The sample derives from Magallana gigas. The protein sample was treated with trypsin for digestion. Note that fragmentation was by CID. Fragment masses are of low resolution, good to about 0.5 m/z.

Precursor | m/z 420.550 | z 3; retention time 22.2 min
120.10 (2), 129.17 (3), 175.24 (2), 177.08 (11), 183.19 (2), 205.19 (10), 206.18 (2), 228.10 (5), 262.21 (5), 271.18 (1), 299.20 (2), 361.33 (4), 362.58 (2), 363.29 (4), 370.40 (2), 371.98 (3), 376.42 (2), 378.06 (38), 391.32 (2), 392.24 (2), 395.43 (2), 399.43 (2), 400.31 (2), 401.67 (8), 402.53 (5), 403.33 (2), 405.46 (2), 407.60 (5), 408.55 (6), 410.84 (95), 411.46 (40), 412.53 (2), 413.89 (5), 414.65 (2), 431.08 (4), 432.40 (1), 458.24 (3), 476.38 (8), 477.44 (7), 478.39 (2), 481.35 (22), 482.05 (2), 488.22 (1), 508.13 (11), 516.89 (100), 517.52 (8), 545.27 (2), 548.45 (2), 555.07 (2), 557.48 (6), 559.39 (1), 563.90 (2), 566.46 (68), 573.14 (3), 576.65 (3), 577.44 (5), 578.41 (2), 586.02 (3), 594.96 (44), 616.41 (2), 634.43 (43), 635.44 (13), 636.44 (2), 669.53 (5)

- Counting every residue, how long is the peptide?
  12 residues.

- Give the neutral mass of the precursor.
  That works out to 1258.628 Da: (m/z − 1.00728) × 3.

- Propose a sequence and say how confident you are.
  AGVATHFVQSDK (0.99)

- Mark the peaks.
  F immonium at 120.10 | b3 at 228.10 | y2 at 262.21 | b4 at 299.20 | y10+++ at 378.06 | b8++ at 392.24 | b5 at 400.31 | y8++ at 481.35 | y9-H2O++ or y9-NH3++ at 508.13 | y9++ at 516.89 | y10++ at 566.46 | y11++ at 594.96

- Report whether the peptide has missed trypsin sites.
  None were missed.

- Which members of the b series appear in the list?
  b3, b4, b5 and b8.

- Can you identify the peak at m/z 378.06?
  Ion y10+++ is the peak at m/z 378.06: the last 10 residues (VATHFVQSDK), charge 3+.